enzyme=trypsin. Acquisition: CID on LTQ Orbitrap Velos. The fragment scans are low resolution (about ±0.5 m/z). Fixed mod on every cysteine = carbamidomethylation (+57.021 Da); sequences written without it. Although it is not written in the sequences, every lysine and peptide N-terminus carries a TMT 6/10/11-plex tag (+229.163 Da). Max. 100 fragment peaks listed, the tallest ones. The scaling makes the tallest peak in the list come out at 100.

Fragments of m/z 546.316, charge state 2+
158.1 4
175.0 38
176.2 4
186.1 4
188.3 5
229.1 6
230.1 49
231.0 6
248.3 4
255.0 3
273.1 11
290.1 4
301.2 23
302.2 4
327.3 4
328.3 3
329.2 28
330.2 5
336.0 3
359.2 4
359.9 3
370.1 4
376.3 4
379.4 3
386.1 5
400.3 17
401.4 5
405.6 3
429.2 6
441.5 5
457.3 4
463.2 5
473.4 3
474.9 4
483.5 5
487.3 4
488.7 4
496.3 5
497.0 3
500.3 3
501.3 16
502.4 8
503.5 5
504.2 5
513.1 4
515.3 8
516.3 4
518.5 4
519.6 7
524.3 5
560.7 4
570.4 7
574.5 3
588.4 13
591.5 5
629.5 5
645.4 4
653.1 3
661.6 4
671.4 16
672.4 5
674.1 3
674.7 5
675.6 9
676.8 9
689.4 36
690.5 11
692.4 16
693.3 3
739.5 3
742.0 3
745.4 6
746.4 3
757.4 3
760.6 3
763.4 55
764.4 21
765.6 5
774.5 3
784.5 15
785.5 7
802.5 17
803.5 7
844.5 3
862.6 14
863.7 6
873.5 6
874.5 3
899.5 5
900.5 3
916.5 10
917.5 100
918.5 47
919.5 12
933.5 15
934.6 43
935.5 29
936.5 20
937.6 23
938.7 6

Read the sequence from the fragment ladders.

The precursor at m/z 546.316 with charge 2+ has a neutral mass of 1090.617 Da.

y ions in order from the C-terminus, measured from water plus a proton (19.018):
y1 175.0: +156.0 = R
y2 290.1: +115.1 = D
y4 504.2: +214.1 = a gap, perhaps D + V, or L/I + T
y6 692.4: +188.2 = a gap, perhaps G + M, or S + T
y7 763.4: +71.0 = A
Whole peptide (MH+) minus the last y ion: 328.2 = V with the terminal +229.16

The b-ion series, read from the N-terminus, with a start of 1.007 (one proton):
b1 329.2: +328.2 = V with the terminal +229.16
b2 400.3: +71.1 = A
b3 501.3: +101.0 = T
b4 588.4: +87.1 = S
b5 689.4: +101.0 = T
b6 802.5: +113.1 = L/I
b7 917.5: +115.0 = D
Last b -> MH+ - H2O (whole peptide): 156.1 = R

VATSTIDR matches; calculated mass 1090.619 Da. Caveat: nothing in these steps tells L from I.

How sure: confident
Peak labels: {"y(1)-NH3+": 158.1, "y(1)+": 175.0, "y(2)-NH3+": 273.1, "y(2)+": 290.1, "a(1)+": 301.2, "b(1)+": 329.2, "b(2)+": 400.3, "b(2)+ 13C": 401.4, "a(3)+": 473.4, "y(4)-NH3+": 487.3, "b(3)+": 501.3, "y(4)+": 504.2, "b(4)-H2O+": 570.4, "b(4)+": 588.4, "b(5)-H2O+": 671.4, "b(5)-H2O+ 13C": 672.4, "b(5)+": 689.4, "b(5)+ 13C": 690.5, "y(6)+": 692.4, "y(6)+ 13C": 693.3, "y(7)-H2O+": 745.4, "y(7)+": 763.4, "y(7)+ 13C": 764.4, "b(6)-H2O+": 784.5, "b(6)-H2O+ 13C": 785.5, "b(6)+": 802.5, "b(6)+ 13C": 803.5, "b(7)-H2O+": 899.5, "b(7)-H2O+ 13C": 900.5, "b(7)+": 917.5, "b(7)+ 13C": 918.5}